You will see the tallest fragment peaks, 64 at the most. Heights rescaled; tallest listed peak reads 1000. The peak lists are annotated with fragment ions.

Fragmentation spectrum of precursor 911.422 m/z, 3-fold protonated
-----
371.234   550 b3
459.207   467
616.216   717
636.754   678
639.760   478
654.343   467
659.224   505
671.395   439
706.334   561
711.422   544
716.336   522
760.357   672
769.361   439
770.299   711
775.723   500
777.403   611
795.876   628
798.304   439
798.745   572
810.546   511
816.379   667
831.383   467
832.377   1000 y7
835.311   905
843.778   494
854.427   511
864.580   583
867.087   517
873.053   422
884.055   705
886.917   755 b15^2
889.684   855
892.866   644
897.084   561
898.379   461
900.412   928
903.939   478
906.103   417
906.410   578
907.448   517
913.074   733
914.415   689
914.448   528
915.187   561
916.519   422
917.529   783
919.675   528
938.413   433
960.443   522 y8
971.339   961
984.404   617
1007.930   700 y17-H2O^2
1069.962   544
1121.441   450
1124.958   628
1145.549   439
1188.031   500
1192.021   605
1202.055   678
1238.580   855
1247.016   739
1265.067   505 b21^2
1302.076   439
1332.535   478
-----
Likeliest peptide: KIELDTFSEC(+57.02)VHEAIQENQEQGK (0.60)

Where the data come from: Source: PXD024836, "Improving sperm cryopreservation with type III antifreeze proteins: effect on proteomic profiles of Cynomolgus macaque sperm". Conditions of this sample: organism: Macaca fascicularis; material: sperm. The protein sample was treated with trypsin for digestion. MS used: timsTOF Pro.